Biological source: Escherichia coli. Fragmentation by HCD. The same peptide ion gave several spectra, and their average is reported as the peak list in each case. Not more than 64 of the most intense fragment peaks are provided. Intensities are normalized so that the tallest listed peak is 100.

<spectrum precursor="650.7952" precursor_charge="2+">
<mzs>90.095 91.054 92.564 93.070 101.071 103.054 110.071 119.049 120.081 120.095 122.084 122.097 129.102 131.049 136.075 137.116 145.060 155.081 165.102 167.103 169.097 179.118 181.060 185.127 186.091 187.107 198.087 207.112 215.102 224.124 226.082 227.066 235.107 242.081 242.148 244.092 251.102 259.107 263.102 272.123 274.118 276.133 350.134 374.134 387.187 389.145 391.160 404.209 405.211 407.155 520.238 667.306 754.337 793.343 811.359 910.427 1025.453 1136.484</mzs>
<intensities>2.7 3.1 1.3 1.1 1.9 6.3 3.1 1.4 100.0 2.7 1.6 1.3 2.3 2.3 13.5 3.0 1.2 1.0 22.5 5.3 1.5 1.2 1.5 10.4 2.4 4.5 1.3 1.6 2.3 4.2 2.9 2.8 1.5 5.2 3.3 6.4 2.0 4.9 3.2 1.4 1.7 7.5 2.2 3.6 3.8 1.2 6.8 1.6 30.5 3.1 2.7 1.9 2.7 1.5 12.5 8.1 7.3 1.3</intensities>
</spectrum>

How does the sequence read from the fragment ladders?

The neutral mass of the precursor (m/z 650.7952, 2+) is 1299.576 Da.

y ladder (C-terminus first), start = water + proton (19.018):
y1 185.127: +166.109 = R(+10.01)
y2 242.148: +57.021 = G
y3 405.211: +163.063 = Y
y4 520.238: +115.027 = D
y5 667.306: +147.068 = F
y6 754.337: +87.031 = S
y7 811.359: +57.022 = G
y8 910.427: +99.068 = V
y9 1025.453: +115.026 = D
MH+ minus the last y ion: 275.13 = a gap, perhaps F + Q, or K + M(+15.99)

b ladder, starting at 1.007 for a proton, read from the N-terminus:
b2 276.133: +275.126 = a gap, perhaps F + Q, or K + M(+15.99)
b3 391.160: +115.027 = D

The steps fix {275.126}DVGSFDYGR(+10), where a mass stands for residues that they leave open.

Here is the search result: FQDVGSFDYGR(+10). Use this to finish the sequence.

275.126 Da is FQ, whose residues add up to 275.127.
Total: 1299.576 Da calculated, 1299.576 Da from the precursor.

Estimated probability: 99%
Marked peaks: 101.071 is Q immonium, 120.081 is F immonium, 136.075 is Y immonium, 145.060 is internal-GS, 185.127 is y1, 187.107 is internal-DV-CO, 207.112 is internal-SF-CO, 215.102 is internal-DV, 235.107 is internal-SF, 242.148 is y2, 244.092 is internal-QD, 259.107 is b2-NH3, 263.102 is internal-FD, 272.123 is internal-DVG, 276.133 is b2, 350.134 is internal-SFD, 374.134 is b3-NH3, 391.160 is b3, 405.211 is y3, 407.155 is internal-GSFD, 520.238 is y4, 667.306 is y5, 754.337 is y6, 793.343 is y7-H2O, 811.359 is y7, 910.427 is y8, 1025.453 is y9, 1136.484 is y10-NH3